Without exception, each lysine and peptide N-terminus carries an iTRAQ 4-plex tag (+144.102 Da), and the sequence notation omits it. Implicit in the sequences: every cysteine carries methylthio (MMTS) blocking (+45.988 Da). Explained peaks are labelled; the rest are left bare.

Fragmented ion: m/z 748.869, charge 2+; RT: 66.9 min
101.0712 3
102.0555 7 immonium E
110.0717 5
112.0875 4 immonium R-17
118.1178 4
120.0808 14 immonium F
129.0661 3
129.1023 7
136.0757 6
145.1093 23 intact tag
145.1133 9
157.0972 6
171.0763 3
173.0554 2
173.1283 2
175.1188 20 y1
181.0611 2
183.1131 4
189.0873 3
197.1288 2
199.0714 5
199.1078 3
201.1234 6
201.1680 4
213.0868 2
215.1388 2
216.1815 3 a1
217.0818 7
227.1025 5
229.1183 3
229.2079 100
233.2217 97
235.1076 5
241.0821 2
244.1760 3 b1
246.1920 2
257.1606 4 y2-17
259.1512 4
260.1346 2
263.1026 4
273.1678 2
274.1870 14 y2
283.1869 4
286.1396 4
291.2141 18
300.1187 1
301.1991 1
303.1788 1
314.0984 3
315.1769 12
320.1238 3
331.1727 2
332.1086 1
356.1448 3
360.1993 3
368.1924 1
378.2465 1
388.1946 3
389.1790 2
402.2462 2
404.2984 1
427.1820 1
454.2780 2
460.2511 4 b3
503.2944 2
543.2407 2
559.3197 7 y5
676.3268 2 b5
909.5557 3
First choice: VTDTDFDGVEVR - 90%
Mods: only the fixed ones; Molecular formula: C61[13C]3H101N16[15N]O24; Monoisotopic mass: 1495.7276 Da; Share of listed intensity explained: 21%; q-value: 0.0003; Protein: Neutral cholesterol ester hydrolase 1 (Nceh1, Q8BLF1); Protein's organism: Mus musculus; Observed mass: 1495.723 Da; Order not shown by the fragments: T2-D3, T4-D5, F6-D7, G8-E10

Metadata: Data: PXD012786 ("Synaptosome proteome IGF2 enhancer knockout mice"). The sample derives from Mus musculus. Sample details: strain: 129S1 background; material: striatal synaptosomes; itraq channels: wild type and Igf2 enhancer knockout striatum pools. Digest: trypsin. The mass spectrometer used for acquisition was Q Exactive.